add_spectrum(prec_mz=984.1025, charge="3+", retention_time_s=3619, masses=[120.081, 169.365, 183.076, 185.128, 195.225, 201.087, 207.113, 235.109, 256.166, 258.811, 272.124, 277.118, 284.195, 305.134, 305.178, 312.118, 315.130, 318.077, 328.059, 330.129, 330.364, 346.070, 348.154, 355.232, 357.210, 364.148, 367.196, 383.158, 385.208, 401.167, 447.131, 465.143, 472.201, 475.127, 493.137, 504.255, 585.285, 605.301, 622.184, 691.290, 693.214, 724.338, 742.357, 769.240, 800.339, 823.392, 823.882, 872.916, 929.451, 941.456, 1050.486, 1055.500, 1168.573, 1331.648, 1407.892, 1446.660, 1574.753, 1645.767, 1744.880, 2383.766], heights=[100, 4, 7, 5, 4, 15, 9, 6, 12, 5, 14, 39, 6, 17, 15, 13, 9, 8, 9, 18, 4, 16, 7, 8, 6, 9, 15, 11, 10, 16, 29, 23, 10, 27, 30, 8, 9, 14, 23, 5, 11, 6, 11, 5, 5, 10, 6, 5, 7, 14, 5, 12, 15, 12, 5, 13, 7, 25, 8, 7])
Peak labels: y3 +GYK 367.196; y4 +H 504.255; y5 +T 605.301; y6 +H 742.357; y8 +AQ 941.456; y9 +N 1055.500; y10 +L 1168.573; y11 +Y 1331.648; y12 +D 1446.660; y13 +Q 1574.753; y14 +A 1645.767; y14^2+ 823.392; y15^2+ +V 872.916; y16^2+ +L 929.451; b3 +C[Pyro-carbamidomethyl]DS 346.070; b4 +F 493.137; b5 +E 622.184; b6 +A 693.214; y6-H2O 724.338; b3-H2O 328.059; b4-H2O 475.127; a3 318.077; a4 465.143; internal EA-H2O 183.076; internal AL 185.128; internal EA 201.087; internal SF-CO 207.113; internal SF 235.109; internal AAL 256.166; internal EAA 272.124; internal FE 277.118; internal ALV 284.195; internal EAE-H2O 312.118; internal AQD 315.130; internal EAE 330.129; internal FEA 348.154; internal AALV 355.232; internal SFE 364.148; internal EAAL 385.208; internal AEEA 401.167; immonium F 120.081
Plausible peptides:
- C[Pyro-carbamidomethyl]DSFEAEEAALVAQDYLNAQHTHGYK (0.70)
Observed mass: 2949.286 Da

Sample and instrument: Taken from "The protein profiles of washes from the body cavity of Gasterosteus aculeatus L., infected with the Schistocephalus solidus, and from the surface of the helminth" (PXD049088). Species listed for the study: Gasterosteus aculeatus and Schistocephalus solidus. Proteolytic enzyme: trypsin. These spectra were measured on Q Exactive HF-X.